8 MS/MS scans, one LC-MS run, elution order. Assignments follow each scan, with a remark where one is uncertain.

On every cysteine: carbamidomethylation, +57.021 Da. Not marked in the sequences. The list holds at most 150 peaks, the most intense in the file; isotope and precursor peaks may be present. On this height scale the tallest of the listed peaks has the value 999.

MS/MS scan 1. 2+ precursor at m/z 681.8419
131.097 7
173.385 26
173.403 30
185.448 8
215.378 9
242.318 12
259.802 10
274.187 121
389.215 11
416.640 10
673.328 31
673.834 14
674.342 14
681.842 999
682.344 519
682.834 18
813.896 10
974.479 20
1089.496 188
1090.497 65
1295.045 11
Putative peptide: RFIQENADDVR (prob. 0.60)
What each peak is: p++ = 681.842, p++ isotope = 682.344, b9 = 1089.496, y2 = 274.187, b9 isotope = 1090.497, p-NH3++ = 673.328, b8 = 974.479, p-NH3++ isotope = 673.834, y3 = 389.215

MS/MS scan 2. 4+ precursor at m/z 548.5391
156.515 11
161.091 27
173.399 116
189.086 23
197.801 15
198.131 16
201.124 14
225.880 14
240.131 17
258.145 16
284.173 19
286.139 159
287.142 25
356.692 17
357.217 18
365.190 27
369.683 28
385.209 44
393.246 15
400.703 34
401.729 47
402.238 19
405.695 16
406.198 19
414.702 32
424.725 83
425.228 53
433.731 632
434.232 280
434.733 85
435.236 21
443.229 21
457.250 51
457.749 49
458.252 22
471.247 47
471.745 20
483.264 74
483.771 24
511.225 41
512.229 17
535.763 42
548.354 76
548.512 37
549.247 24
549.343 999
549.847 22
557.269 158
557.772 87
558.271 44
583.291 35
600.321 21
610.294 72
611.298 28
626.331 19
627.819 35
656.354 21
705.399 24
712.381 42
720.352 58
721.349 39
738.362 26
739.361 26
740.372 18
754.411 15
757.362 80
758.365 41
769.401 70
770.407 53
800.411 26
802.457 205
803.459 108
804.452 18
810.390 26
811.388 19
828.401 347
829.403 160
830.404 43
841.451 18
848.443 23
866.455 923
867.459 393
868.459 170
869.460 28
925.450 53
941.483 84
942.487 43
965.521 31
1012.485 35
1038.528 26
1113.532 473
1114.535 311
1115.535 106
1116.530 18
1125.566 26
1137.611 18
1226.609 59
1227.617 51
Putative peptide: TSNAHVFAIGDIVPGPM[+15.9949]LAHK (prob. 0.99)
Elemental formula: C98H155N27O28S
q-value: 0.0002
Protein match: Dihydrolipoyl dehydrogenase (pdhD1, A0A0D8FUU0)
What each peak is: y8 = 866.455, y8++ = 433.731, b11 = 1113.532, y8 isotope = 867.459, b8 = 828.401, b11 isotope = 1114.535, y8++ isotope = 434.232, y8-CH4SO = 802.457, y8 2nd isotope = 868.459, b8 isotope = 829.403, internal-IGD = 286.139, b11++ = 557.269, y8-CH4SO isotope = 803.459, b11 2nd isotope = 1115.535, b11++ isotope = 557.772, y8++ 2nd isotope = 434.733, b9 = 941.483, b7 = 757.362, y9++ = 483.264, b6 = 610.294, y7 = 769.401, b12 = 1226.609, y7 isotope = 770.407, b12 isotope = 1227.617, b9++ = 471.247, y8-CH4SO++ = 401.729, y7++ = 385.209, b11++ 2nd isotope = 558.271, b8 2nd isotope = 830.404, b9 isotope = 942.487, y6 = 712.381, b7 isotope = 758.365, b5 = 511.225, internal-PGPM[+15.9949]LA = 583.291, b8++ = 414.702, y9 = 965.521, y8 3rd isotope = 869.460, b6 isotope = 611.298, a2 = 161.091, b8-H2O = 810.390, internal-IGD isotope = 287.142, y7-CH4SO = 705.399, b2 = 189.086, y8++ 3rd isotope = 435.236, b9++ isotope = 471.745, y2 = 284.173, b8-H2O isotope = 811.388, b11 3rd isotope = 1116.530, b5 isotope = 512.229, y6++ = 356.692, b8-H2O++ = 405.695

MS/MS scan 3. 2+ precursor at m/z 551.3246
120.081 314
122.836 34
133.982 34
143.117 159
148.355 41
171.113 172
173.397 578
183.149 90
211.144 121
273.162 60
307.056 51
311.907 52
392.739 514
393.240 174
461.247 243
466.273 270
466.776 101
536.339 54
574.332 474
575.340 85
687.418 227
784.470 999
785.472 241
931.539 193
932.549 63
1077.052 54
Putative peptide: [+42.0106]-KFHTKTGLK (prob. 0.80)
What each peak is: y7 = 784.470, y7++ = 392.739, Imm-F = 120.081, y8++ = 466.273, y7 isotope = 785.472, y8 = 931.539, y7++ isotope = 393.240, b1 = 171.113, a1 = 143.117, y8++ isotope = 466.776, y8 isotope = 932.549

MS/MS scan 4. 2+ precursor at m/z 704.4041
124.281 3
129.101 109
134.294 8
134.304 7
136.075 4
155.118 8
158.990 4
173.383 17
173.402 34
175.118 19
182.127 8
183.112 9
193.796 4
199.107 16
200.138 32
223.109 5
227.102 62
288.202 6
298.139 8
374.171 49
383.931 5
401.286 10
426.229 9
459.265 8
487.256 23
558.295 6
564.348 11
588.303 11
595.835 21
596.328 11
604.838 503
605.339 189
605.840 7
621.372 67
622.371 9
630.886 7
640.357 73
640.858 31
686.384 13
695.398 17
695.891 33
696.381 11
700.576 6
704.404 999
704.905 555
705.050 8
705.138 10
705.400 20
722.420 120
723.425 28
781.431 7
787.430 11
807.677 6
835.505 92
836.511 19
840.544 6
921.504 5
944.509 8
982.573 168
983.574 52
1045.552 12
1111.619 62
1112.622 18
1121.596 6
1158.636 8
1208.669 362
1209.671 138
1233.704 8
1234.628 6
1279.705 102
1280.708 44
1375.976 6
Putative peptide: KAPEFLTGYLLR (prob. 0.99)
Elemental formula: C67H106N16O17
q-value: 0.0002
Protein match: Short chain dehydrogenase (FEAC_14400, A0A0D8FU45)
What each peak is: p++ = 704.404, p++ isotope = 704.905, y10++ = 604.838, y10 = 1208.669, y10++ isotope = 605.339, y8 = 982.573, y10 isotope = 1209.671, y6 = 722.420, y11 = 1279.705, y7 = 835.505, y11++ = 640.357, y5 = 621.372, internal-PE = 227.102, y9 = 1111.619, y8 isotope = 983.574, internal-PEF = 374.171, y11 isotope = 1280.708, p-NH3++ = 695.891, b2 = 200.138, y11++ isotope = 640.858, y6 isotope = 723.425, internal-PEFL = 487.256, y10-H2O++ = 595.835, y1 = 175.118, y7 isotope = 836.511, y9 isotope = 1112.622, p-H2O++ = 695.398, internal-PE-CO = 199.107, b6 = 686.384, b7 = 787.430, y4 = 564.348, y10-NH3++ = 596.328, internal-PEFLT = 588.303, y3 = 401.286, b2-NH3 = 183.112, y5 isotope = 622.371, b4 = 426.229, internal-APE = 298.139, b11 = 1233.704, b2-H2O = 182.127, y10++ 2nd isotope = 605.840, y2 = 288.202, Imm-Y = 136.075

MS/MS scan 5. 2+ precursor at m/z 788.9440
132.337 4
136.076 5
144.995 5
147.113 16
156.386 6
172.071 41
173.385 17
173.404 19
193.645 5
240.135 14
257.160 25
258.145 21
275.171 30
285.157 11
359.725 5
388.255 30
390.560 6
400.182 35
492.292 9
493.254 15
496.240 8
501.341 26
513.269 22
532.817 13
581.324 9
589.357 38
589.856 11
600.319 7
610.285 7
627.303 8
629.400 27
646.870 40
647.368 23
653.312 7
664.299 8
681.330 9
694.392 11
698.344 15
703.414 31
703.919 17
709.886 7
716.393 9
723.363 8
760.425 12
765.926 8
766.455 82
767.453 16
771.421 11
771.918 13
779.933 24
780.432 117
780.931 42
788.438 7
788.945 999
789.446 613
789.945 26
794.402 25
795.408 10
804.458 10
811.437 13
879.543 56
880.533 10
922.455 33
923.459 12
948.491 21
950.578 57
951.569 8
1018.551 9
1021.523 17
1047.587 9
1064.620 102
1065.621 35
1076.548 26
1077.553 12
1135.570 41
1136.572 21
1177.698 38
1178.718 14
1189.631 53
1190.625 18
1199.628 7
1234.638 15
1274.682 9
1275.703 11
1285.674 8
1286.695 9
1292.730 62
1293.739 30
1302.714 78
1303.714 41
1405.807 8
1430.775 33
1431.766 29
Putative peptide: GNIDLNALHQLLQK (prob. 0.99)
Elemental formula: C69H117N21O21
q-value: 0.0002
Protein match: Tyrosine phenol-lyase (tpl, A0A0D8FQH8)
What each peak is: p++ = 788.945, p++ isotope = 789.446, p-NH3++ = 780.432, y9 = 1064.620, y6 = 766.455, b12 = 1302.714, y11 = 1292.730, y8 = 950.578, y7 = 879.543, b11 = 1189.631, p-NH3++ isotope = 780.931, b12 isotope = 1303.714, b2 = 172.071, y11++ = 646.870, y10 = 1177.698, y10++ = 589.357, y9 isotope = 1065.621, b4 = 400.182, b13 = 1430.775, y12++ = 703.414, y11 isotope = 1293.739, y3 = 388.255, y2 = 275.171, y5 = 629.400, y4 = 501.341, p++ 2nd isotope = 789.945, b10 = 1076.548, b8-NH3 = 794.402, a3 = 257.160, p-H2O++ = 779.933, y11++ isotope = 647.368, b5 = 513.269, y2-NH3 = 258.145, b9 = 948.491, b11 isotope = 1190.625, y12++ isotope = 703.919, y1 = 147.113, y6 isotope = 767.453, b7 = 698.344, y9++ = 532.817, b8 = 811.437, b10 isotope = 1077.553, y13++ = 760.425, y11-NH3 = 1275.703, y10++ isotope = 589.856, b3 = 285.157, b8-NH3 isotope = 795.408, y9-NH3 = 1047.587, internal-LHQL = 492.292, b7-NH3 = 681.330, b6 = 627.303, b5-NH3 = 496.240, y12 = 1405.807, b12-NH3 = 1285.674, b6-NH3 = 610.285

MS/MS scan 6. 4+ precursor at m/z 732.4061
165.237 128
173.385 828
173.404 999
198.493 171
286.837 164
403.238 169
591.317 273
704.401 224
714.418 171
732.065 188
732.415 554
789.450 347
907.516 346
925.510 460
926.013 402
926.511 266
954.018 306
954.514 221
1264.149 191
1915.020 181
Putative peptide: LHPVALFELGPVVQRPTESAAILPDEK (prob. 0.60)
What each peak is: y17++ = 925.510, y17++ isotope = 926.013, b8 = 907.516, y18++ = 954.018, y17++ 2nd isotope = 926.511, y18++ isotope = 954.514

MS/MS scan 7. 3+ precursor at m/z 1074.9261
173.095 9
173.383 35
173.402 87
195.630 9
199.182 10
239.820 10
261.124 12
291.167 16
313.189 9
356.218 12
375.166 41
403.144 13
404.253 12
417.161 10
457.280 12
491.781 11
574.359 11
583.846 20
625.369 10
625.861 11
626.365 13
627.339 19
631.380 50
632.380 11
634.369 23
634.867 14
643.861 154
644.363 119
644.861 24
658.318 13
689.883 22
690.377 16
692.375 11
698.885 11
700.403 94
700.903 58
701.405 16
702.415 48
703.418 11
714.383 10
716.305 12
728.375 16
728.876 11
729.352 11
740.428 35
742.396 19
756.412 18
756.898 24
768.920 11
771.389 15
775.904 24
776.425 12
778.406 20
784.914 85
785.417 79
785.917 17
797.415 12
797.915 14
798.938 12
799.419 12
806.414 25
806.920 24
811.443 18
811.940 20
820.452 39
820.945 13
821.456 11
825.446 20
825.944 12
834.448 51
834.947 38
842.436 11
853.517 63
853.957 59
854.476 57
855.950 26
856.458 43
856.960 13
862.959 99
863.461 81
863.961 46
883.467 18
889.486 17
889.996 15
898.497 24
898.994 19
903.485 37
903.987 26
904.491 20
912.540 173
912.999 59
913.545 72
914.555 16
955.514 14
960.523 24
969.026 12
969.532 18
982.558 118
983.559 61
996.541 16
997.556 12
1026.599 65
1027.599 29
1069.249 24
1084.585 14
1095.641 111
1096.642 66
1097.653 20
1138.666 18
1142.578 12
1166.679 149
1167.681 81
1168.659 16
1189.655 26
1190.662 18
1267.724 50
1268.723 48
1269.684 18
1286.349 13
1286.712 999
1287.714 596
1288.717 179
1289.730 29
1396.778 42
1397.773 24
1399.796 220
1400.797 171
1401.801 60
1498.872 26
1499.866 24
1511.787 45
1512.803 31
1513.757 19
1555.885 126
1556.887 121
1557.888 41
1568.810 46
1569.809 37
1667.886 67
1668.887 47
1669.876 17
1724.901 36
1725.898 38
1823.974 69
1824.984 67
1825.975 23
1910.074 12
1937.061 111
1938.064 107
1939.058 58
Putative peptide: IIERDLLELATEDGVGVIPYNPIAGGLLSGK (prob. 0.99)
Elemental formula: C145H240N36O46
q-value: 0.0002
Protein match: L-glyceraldehyde 3-phosphate reductase (gpr3, A0A0D8FSN1)
What each peak is: y13 = 1286.712, y13 isotope = 1287.714, y14 = 1399.796, y13 2nd isotope = 1288.717, y10 = 912.540, y14 isotope = 1400.797, y13++ = 643.861, b10 = 1166.679, y16 = 1555.885, y16 isotope = 1556.887, y13++ isotope = 644.363, b8 = 982.558, b18 = 1937.061, b9 = 1095.641, b18 isotope = 1938.064, b16++ = 862.959, y14++ = 700.403, b14++ = 784.914, b16++ isotope = 863.461, b10 isotope = 1167.681, b14++ isotope = 785.417, y10 isotope = 913.545, b17 = 1823.974, b17 isotope = 1824.984, b15 = 1667.886, b9 isotope = 1096.642, y11 = 1026.599, b7 = 853.517, b8 isotope = 983.559, y14 2nd isotope = 1401.801, b16-H2O++ = 853.957, b18 2nd isotope = 1939.058, y14++ isotope = 700.903, b15++ = 834.448, y7 = 631.380, b11 = 1267.724, b11 isotope = 1268.723, y8 = 702.415, b15 isotope = 1668.887, b14 = 1568.810, b16++ 2nd isotope = 863.961, b13 = 1511.787, b12 = 1396.778, internal-PYN = 375.166, y16 2nd isotope = 1557.888, b15++ isotope = 834.947, b16 isotope = 1725.898, b17-H2O++ = 903.485, b14 isotope = 1569.809, b16 = 1724.901, b6 = 740.428, b13 isotope = 1512.803, y11 isotope = 1027.599, y13 3rd isotope = 1289.730, b17-H2O++ isotope = 903.987, y15 = 1498.872, y12 = 1189.655, y15 isotope = 1499.866, b14-H2O++ = 775.904, b18-NH3++ = 960.523, y13++ 2nd isotope = 644.861, b12 isotope = 1397.773, p-NH3+++ = 1069.249, b11++ = 634.369, b17 2nd isotope = 1825.975, b12-H2O++ = 689.883, b15-H2O++ = 825.446, b10++ = 583.846, b17-H2O++ 2nd isotope = 904.491, b9 2nd isotope = 1097.653, b5 = 627.339, b13++ = 756.412, y20-H2O++ = 969.532, y13-NH3 = 1269.684, y12 isotope = 1190.662, b14++ 2nd isotope = 785.917, b15 2nd isotope = 1669.876, y3 = 291.167, y14++ 2nd isotope = 701.405, y10 2nd isotope = 914.555, b11++ isotope = 634.867, internal-TEDG = 403.144, b11-NH3++ isotope = 626.365, b18++ = 969.026, b3 = 356.218, y4 = 404.253, b15-H2O++ isotope = 825.944, internal-PY = 261.124, y6 = 574.359, y7 isotope = 632.380, b12++ = 698.885, b11-NH3++ = 625.861, b8++ = 491.781, y8 isotope = 703.418, internal-ATED = 417.161, a2 = 199.182, b11-H2O++ = 625.369, internal-GVGV = 313.189

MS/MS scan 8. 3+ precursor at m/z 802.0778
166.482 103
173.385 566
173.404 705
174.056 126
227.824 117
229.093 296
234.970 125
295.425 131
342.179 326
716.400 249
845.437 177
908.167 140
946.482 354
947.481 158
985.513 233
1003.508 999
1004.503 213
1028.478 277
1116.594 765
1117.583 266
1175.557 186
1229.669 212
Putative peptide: NNIIEMANQFILGTELDEIAR (prob. 0.90)
Elemental formula: C104H170N28O35S
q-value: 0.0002
Protein match: L-glutamate gamma-semialdehyde dehydrogenase (rocA2, A0A0D8FUP3)
What each peak is: y9 = 1003.508, y10 = 1116.594, y8 = 946.482, b3 = 342.179, b2 = 229.093, b9 = 1028.478, y6 = 716.400, y9-H2O = 985.513, y9 isotope = 1004.503, y11 = 1229.669, b10 = 1175.557, y7 = 845.437, y8 isotope = 947.481

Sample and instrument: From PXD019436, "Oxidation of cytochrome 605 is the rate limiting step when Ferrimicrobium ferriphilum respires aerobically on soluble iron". Sample organism: Ferrimicrobium acidiphilum DSM 19497. Sample details: run type: fraction series; strain: DSM 19497; material: cells; fraction: basic reverse phase fraction 03. Cleaved with trypsin. Run on Orbitrap Fusion, fragmented with HCD.